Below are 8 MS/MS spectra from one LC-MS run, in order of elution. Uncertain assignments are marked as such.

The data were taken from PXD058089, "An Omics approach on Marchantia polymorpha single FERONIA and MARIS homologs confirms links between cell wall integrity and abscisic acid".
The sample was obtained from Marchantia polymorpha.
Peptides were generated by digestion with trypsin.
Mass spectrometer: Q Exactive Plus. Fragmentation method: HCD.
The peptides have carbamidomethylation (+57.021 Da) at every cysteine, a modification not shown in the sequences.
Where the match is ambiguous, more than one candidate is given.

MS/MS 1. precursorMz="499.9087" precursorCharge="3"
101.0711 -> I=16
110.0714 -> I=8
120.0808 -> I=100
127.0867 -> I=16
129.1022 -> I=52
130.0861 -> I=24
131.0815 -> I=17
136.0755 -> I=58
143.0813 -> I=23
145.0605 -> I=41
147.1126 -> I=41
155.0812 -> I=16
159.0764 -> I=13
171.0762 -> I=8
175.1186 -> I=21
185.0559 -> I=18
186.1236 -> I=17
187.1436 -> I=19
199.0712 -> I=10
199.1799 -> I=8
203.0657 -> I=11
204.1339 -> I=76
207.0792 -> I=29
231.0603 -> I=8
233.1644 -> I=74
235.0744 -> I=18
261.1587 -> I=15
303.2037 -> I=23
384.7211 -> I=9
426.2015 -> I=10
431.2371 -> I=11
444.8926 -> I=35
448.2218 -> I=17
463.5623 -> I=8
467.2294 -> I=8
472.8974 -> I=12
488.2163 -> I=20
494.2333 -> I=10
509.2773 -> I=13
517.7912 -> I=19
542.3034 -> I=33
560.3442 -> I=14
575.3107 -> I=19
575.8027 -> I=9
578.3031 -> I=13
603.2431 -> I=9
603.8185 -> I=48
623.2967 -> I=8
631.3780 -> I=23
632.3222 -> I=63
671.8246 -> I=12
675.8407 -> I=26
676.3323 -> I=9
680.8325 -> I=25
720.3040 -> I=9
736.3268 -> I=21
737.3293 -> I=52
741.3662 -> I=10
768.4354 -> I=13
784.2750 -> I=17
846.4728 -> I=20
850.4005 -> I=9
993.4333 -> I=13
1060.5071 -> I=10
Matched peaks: 110.0714 = immonium H, 129.1022 = y1-H2O, 130.0861 = y1-NH3, 147.1126 = y1, 171.0762 = b2-CH4SO, 186.1236 = y2-H2O, 204.1339 = y2, 207.0792 = a2, 235.0744 = b2, 303.2037 = y3, 384.7211 = y8^2+, 494.2333 = parent-NH3^3+, 509.2773 = y10-NH3^2+, 517.7912 = y10^2+, 560.3442 = y6, 575.3107 = y11^2+, 603.8185 = y12^2+, 631.3780 = y7, 632.3222 = y13^2+, 675.8407 = y14^2+, 768.4354 = y8
Possible identities:
- M(ox)SGGDH(ox)IHAGTVVGK, probability 0.75

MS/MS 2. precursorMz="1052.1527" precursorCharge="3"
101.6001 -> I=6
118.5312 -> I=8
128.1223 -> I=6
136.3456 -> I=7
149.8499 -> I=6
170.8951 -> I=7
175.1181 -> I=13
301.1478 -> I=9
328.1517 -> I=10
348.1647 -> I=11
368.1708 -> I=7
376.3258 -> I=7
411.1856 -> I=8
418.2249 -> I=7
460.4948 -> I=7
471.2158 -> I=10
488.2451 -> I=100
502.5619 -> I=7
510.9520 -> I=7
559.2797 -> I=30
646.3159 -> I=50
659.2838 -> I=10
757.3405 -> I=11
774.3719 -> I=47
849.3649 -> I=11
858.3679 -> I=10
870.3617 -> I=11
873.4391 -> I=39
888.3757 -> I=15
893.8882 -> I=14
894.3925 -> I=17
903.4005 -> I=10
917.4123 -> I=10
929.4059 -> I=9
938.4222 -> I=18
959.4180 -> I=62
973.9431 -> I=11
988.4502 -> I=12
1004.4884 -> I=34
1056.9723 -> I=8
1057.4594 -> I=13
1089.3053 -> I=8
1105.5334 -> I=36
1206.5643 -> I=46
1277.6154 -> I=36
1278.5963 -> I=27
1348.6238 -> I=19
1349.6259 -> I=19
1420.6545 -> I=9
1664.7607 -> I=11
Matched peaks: 175.1181 = y1, 301.1478 = int(ATQ), 328.1517 = int(PTE), 471.2158 = y4-NH3, 488.2451 = y4, 559.2797 = y5, 646.3159 = y6, 659.2838 = b6, 757.3405 = y7-NH3, 774.3719 = y7, 858.3679 = b17-H2O^2+, 870.3617 = b8-H2O, 873.4391 = y8, 888.3757 = b8, 893.8882 = b18-H2O^2+, 894.3925 = b18-NH3^2+, 929.4059 = b19-H2O^2+, 938.4222 = b19^2+, 959.4180 = b9, 973.9431 = b20^2+, 1004.4884 = y9, 1105.5334 = y10, 1206.5643 = y11, 1277.6154 = y12, 1664.7607 = y17
Possible identities:
- FSHDTATQAPTETTGSTAAATTMVQSAPSER picked at isotope +2, probability 0.90
Modified residues: none | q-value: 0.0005

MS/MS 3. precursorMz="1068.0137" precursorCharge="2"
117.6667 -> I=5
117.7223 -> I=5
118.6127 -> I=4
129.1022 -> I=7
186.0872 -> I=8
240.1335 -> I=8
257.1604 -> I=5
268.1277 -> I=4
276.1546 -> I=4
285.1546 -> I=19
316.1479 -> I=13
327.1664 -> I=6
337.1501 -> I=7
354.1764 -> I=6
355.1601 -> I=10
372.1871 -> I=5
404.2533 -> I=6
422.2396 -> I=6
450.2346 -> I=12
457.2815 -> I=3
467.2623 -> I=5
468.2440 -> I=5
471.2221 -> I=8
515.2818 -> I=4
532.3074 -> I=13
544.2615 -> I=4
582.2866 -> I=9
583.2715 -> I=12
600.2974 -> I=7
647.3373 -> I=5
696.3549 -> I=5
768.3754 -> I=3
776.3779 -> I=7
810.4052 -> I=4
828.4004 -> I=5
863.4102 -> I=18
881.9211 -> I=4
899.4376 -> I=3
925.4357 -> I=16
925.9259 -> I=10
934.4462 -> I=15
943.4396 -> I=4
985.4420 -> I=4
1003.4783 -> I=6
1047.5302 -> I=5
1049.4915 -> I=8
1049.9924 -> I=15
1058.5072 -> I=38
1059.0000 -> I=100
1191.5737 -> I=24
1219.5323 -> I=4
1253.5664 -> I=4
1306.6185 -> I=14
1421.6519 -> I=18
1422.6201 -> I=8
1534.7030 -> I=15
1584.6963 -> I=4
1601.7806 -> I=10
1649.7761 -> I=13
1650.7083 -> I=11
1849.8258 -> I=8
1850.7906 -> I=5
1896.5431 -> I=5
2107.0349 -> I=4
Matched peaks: 129.1022 = y1-H2O, 186.0872 = b2, 257.1604 = a3, 268.1277 = b3-NH3, 276.1546 = y2, 285.1546 = b3, 316.1479 = int(SLD), 354.1764 = b4-H2O, 355.1601 = b4-NH3, 372.1871 = b4, 404.2533 = y3, 467.2623 = b5-H2O, 468.2440 = b5-NH3, 515.2818 = y4-NH3, 532.3074 = y4, 582.2866 = b6-H2O, 583.2715 = b6-NH3, 600.2974 = b6, 647.3373 = y5, 696.3549 = b7-NH3, 776.3779 = y6, 810.4052 = b8-H2O, 828.4004 = b8, 863.4102 = y7, 881.9211 = y16^2+, 925.4357 = y17^2+, 934.4462 = y8, 943.4396 = b9, 985.4420 = b19-H2O^2+, 1003.4783 = y19^2+, 1047.5302 = y9, 1058.5072 = parent-H2O^2+, 1059.0000 = parent-NH3^2+, 1191.5737 = y11, 1306.6185 = y12, 1421.6519 = y13, 1534.7030 = y14, 1584.6963 = b16-H2O
Possible identities:
- QGVSLDLDDGSLASEDQKEK picked at isotope +1, probability 0.99
Modified residues: none | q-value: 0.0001

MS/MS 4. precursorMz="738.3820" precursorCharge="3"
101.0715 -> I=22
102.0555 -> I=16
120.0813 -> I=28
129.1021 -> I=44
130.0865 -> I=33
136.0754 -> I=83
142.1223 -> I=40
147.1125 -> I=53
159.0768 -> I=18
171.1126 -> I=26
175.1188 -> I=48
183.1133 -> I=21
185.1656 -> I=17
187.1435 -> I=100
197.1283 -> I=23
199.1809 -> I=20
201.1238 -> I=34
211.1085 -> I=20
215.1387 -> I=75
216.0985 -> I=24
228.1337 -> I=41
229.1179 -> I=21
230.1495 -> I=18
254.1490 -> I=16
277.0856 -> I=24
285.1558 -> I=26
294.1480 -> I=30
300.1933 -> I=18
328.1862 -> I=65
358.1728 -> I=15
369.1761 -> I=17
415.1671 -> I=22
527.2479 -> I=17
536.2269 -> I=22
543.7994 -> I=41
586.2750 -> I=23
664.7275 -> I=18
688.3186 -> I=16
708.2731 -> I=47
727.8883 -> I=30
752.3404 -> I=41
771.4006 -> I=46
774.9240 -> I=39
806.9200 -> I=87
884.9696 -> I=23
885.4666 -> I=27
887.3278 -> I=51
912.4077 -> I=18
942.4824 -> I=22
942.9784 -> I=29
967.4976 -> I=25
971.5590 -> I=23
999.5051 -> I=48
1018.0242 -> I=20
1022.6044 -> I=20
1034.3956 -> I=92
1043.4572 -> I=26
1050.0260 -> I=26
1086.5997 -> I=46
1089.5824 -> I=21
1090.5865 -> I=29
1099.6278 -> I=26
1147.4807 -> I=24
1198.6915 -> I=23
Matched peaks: 102.0555 = immonium E, 129.1021 = y1-H2O, 130.0865 = y1-NH3, 147.1125 = y1, 187.1435 = a2, 197.1283 = b2-H2O, 215.1387 = b2, 216.0985 = int(TGG), 228.1337 = int(GVA), 230.1495 = y2-CH4SO, 254.1490 = b3-H2O, 294.1480 = y2, 369.1761 = int(GPVD), 543.7994 = y9^2+, 727.8883 = y13^2+, 771.4006 = y14^2+, 774.9240 = y15-CH4SO^2+, 806.9200 = y15^2+, 884.9696 = y17^2+, 885.4666 = y17^2+ isotope, 942.4824 = y18^2+, 942.9784 = y18^2+ isotope, 967.4976 = y20-CH4SO^2+, 999.5051 = y20^2+, 1018.0242 = y21-CH4SO^2+, 1022.6044 = y9-CH4SO, 1050.0260 = y21^2+, 1086.5997 = y9
Possible identities:
- ITGGN(deam)GVASGPVDPSRLPEIM(ox)K picked at isotope +1, probability 0.90
Modified residues: deamidation on N5 and oxidation on M21

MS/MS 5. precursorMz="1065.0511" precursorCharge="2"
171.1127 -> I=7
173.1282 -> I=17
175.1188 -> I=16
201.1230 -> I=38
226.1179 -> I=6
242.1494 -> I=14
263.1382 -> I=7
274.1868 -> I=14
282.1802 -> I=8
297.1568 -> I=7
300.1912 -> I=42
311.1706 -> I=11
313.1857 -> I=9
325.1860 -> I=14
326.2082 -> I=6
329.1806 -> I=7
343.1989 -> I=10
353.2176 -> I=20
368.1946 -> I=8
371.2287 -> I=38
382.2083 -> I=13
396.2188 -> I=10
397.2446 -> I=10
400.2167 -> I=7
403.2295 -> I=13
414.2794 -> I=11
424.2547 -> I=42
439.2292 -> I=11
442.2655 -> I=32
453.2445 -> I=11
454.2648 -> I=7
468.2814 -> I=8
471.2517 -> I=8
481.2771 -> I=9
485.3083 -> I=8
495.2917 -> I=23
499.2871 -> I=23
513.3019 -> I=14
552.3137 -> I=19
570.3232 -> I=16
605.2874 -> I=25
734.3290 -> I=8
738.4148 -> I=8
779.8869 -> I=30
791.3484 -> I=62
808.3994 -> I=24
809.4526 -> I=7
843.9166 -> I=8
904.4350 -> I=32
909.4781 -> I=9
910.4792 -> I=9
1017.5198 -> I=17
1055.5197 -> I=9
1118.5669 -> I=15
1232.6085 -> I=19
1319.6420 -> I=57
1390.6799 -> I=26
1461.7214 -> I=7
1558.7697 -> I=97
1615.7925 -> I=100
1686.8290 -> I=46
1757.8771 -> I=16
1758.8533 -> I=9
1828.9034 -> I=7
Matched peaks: 171.1127 = int(VA), 173.1282 = a2, 175.1188 = y1, 201.1230 = b2, 226.1179 = int(AGP), 242.1494 = int(VAA), 274.1868 = y2, 282.1802 = b3-H2O, 297.1568 = int(AAGP), 300.1912 = b3, 311.1706 = int(NTL-H2O), 313.1857 = int(VAAA), 329.1806 = int(NTL), 353.2176 = b4-H2O, 371.2287 = b4, 403.2295 = y3, 424.2547 = b5-H2O, 442.2655 = b5, 485.3083 = a6, 495.2917 = b6-H2O, 513.3019 = b6, 552.3137 = b7-H2O, 570.3232 = b7, 605.2874 = y5, 734.3290 = y6, 738.4148 = b9, 779.8869 = y15^2+, 791.3484 = y7, 808.3994 = y16^2+, 809.4526 = b10, 843.9166 = y17^2+, 904.4350 = y8, 1017.5198 = y9, 1118.5669 = y10, 1232.6085 = y11, 1319.6420 = y12, 1390.6799 = y13, 1461.7214 = y14, 1558.7697 = y15, 1615.7925 = y16, 1686.8290 = y17, 1757.8771 = y18, 1828.9034 = y19
Possible identities:
- SIVAAAGPAASNTLLGESDEVR picked at isotope +1, probability 0.99
Modified residues: none | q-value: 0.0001

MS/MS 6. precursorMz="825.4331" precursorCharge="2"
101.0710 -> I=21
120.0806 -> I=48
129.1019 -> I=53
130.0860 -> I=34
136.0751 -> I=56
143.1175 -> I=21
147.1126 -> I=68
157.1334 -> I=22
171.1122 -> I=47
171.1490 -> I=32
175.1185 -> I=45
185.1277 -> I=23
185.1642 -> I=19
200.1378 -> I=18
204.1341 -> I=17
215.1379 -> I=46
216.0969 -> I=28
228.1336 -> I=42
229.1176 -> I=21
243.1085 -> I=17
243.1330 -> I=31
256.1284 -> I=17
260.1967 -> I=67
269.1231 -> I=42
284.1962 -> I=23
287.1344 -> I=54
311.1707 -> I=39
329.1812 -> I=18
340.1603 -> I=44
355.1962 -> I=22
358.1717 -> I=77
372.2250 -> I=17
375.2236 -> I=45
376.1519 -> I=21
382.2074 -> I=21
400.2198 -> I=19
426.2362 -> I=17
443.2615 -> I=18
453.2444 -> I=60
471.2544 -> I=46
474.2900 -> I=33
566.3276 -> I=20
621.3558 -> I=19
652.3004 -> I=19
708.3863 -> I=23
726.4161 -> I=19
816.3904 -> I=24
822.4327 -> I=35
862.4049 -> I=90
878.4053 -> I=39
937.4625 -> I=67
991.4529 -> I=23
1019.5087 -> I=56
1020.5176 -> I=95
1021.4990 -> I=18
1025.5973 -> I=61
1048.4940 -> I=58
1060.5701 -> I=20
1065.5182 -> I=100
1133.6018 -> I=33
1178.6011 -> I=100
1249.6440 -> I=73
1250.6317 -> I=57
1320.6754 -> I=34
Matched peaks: 101.0710 = immonium Q, 120.0806 = immonium F, 129.1019 = y1-H2O, 130.0860 = y1-NH3, 143.1175 = a2, 147.1126 = y1, 157.1334 = int(AL-CO), 171.1122 = b2, 185.1277 = int(AL), 200.1378 = a3, 216.0969 = int(GGT), 228.1336 = b3, 229.1176 = int(DL), 260.1967 = y2, 287.1344 = int(GGTA), 311.1707 = b4-H2O, 329.1812 = b4, 372.2250 = a5, 375.2236 = y3, 382.2074 = b5-H2O, 400.2198 = b5, 443.2615 = a6, 453.2444 = b6-H2O, 471.2544 = b6, 474.2900 = y4, 566.3276 = b7-H2O, 621.3558 = y5, 708.3863 = y6, 822.4327 = y7, 937.4625 = y8, 1048.4940 = y9-NH3, 1065.5182 = y9, 1178.6011 = y10, 1249.6440 = y11, 1320.6754 = y12
Possible identities:
- IGGTAALQDNSFVDLK picked at isotope +1, probability 0.99
Modified residues: none | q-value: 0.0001

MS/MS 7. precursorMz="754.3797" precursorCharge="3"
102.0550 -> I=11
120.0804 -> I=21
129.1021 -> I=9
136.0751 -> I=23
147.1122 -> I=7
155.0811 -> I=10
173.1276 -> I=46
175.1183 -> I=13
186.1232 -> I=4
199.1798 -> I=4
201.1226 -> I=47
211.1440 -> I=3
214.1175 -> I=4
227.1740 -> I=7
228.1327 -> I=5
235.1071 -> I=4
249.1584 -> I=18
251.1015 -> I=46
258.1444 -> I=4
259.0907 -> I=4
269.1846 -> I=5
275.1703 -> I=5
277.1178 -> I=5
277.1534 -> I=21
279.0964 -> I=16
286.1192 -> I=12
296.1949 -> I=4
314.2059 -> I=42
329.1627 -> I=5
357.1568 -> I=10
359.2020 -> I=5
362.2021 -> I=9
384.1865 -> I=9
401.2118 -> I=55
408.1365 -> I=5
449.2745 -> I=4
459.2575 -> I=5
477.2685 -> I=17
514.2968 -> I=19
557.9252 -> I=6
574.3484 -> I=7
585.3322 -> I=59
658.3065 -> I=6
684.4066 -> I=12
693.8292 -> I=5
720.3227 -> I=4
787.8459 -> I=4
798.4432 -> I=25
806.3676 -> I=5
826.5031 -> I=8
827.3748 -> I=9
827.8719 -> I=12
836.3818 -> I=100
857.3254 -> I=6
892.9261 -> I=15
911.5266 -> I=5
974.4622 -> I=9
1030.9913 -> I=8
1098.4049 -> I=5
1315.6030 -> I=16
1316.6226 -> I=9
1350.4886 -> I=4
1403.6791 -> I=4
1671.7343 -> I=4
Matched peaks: 129.1021 = y1-H2O, 136.0751 = immonium Y, 147.1122 = y1, 155.0811 = int(PG), 173.1276 = a2, 199.1798 = int(LL-CO), 201.1226 = b2, 211.1440 = int(IP), 227.1740 = int(LL), 249.1584 = int(LY-CO), 258.1444 = y2-NH3, 275.1703 = y2, 277.1534 = int(LY), 286.1192 = int(PGM), 296.1949 = b3-H2O, 314.2059 = b3, 357.1568 = int(PGMA), 362.2021 = y3, 449.2745 = a4, 459.2575 = b4-H2O, 477.2685 = b4, 574.3484 = y5, 658.3065 = y11^2+, 693.8292 = y12^2+, 827.3748 = y15-H2O^2+, 827.8719 = y15-NH3^2+, 836.3818 = y15^2+, 892.9261 = y16^2+, 974.4622 = y17^2+, 1030.9913 = y18^2+, 1315.6030 = y11
Possible identities:
- SLLYIPGMAPYNTEDVLSQK with a sodium ion in place of a proton (+21.982 Da) (unlocalised), probability 0.90

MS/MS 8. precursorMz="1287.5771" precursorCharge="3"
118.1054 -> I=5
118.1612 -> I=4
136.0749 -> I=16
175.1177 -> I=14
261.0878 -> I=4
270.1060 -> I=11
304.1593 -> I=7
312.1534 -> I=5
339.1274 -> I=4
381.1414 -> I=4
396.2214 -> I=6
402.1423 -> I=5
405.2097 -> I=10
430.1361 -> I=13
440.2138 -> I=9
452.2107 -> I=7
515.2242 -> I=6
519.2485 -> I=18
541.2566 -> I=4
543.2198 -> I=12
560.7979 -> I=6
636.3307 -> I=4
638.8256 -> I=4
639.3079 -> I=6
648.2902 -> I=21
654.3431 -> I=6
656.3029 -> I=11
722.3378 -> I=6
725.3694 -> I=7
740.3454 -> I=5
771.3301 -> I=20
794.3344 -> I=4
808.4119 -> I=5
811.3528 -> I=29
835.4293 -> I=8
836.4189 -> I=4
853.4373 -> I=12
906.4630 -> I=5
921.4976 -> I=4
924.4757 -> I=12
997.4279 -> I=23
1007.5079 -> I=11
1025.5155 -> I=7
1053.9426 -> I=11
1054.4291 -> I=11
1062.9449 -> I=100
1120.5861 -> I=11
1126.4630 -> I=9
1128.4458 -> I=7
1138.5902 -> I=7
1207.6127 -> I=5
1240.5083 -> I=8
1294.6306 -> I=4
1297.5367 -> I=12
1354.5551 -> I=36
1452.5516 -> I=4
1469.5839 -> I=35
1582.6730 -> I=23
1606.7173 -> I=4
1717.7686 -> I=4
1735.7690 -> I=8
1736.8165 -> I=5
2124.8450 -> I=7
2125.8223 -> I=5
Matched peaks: 136.0749 = immonium Y, 175.1177 = y1, 261.0878 = int(ME), 270.1060 = int(PGD), 304.1593 = y2, 312.1534 = int(PVD), 396.2214 = b5, 405.2097 = y3, 430.1361 = int(PGDC), 440.2138 = int(PVDQ), 519.2485 = y4, 541.2566 = int(PVDQT), 543.2198 = int(PGDCI), 639.3079 = b7, 648.2902 = y5, 654.3431 = int(PVDQTI), 656.3029 = int(PGDCII), 722.3378 = b8-H2O, 740.3454 = b8, 794.3344 = y6-NH3, 811.3528 = y6, 835.4293 = b9-H2O, 836.4189 = b9-NH3, 853.4373 = b9, 906.4630 = b10-H2O, 924.4757 = b10, 997.4279 = y7, 1007.5079 = b11-H2O, 1025.5155 = b11, 1053.9426 = y18-H2O^2+, 1054.4291 = y18-NH3^2+, 1062.9449 = y18^2+, 1120.5861 = b12-H2O, 1126.4630 = y8, 1138.5902 = b12, 1207.6127 = b13-H2O, 1240.5083 = y9, 1297.5367 = y10, 1354.5551 = y11, 1452.5516 = y12-NH3, 1469.5839 = y12, 1582.6730 = y13
Possible identities:
- AGAPVDQTIATLSSYMEPGDCIIDGGNEWYENTER picked at isotope +1, probability 0.99
Modified residues: only the fixed ones | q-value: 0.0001